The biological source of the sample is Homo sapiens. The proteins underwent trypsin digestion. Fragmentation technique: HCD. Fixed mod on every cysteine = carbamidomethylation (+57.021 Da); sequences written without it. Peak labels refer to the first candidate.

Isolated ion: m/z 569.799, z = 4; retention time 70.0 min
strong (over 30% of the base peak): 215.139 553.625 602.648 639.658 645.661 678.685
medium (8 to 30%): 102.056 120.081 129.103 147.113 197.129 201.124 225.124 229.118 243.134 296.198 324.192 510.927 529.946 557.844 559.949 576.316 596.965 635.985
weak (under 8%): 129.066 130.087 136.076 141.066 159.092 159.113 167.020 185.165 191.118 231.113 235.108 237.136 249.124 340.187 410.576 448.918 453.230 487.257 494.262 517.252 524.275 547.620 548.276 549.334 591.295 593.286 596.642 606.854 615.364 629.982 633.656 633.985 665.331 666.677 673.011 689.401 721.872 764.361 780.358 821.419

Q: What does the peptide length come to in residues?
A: Peptide length = 18 residues.

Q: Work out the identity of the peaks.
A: y1 +K = 147.11, y5 = 689.40, y8^2 +RLR = 557.84, y9^2 +D = 615.36, y9^3 = 410.58, y10^3 +D = 448.92, y11^3 +D = 487.26, y12^3 +Q = 529.95, y13^3 +A = 553.63, y14^3 +F = 602.65, y15^3 +E = 645.66, y16^3 +V = 678.69, b2 +EL = 243.13, y1-H2O = 129.10, y1-NH3 = 130.09, y8-NH3^2 = 549.33, y11-NH3^2 = 721.87, y13-NH3^2 = 821.42, b2-H2O = 225.12, b3-H2O = 324.19, a1 = 102.06, a2 = 215.14, internal-VE-CO = 201.12, internal-VE = 229.12, imm F = 120.08

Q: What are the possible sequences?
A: ELVEFAQDDDRLREERKK
Estimated confidence: 0.99